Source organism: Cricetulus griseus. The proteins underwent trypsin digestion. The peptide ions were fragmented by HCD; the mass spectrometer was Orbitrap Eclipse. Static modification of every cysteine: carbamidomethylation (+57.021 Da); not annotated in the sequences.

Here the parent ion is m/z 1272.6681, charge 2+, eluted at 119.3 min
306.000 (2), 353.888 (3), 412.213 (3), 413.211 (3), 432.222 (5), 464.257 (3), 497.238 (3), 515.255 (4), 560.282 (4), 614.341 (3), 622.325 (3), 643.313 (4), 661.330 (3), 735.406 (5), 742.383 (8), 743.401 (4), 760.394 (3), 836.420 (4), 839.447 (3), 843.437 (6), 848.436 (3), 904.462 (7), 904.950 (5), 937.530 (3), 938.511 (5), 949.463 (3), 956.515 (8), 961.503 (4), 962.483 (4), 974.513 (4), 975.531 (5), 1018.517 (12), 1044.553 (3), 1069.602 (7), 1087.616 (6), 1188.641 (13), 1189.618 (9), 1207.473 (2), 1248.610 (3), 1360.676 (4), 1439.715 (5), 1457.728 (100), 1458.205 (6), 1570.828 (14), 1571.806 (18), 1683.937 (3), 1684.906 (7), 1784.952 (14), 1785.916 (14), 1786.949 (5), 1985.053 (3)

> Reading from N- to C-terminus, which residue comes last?
That is lysine (K).

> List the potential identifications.
- FAGGVQTVTLIPGDGIGPEISASVMK, 99%

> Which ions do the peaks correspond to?
432.222 is b5, 464.257 is y4, 497.238 is PGDGIG internal, 560.282 is b6, 622.325 is y6, 643.313 is b7-H2O, 661.330 is b7, 735.406 is y7, 742.383 is b8-H2O, 760.394 is b8, 843.437 is b9-H2O, 956.515 is b10-H2O, 961.503 is y9, 974.513 is b10, 1018.517 is y10, 1069.602 is b11-H2O, 1087.616 is b11, 1188.641 is y12, 1360.676 is y14, 1439.715 is y15-H2O, 1457.728 is y15, 1570.828 is y16, 1784.952 is y18, 1985.053 is y20

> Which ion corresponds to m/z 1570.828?
The peak at m/z 1570.828 is assigned to y16, which represents the last 16 residues (IPGDGIGPEISASVMK), charge 1+.

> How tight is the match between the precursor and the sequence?
Error in ppm: -3.5 (calculated m/z 1272.6725).

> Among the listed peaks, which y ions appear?
y4, y6, y7, y9, y10, y12, y14, y15, y16, y18 and y20.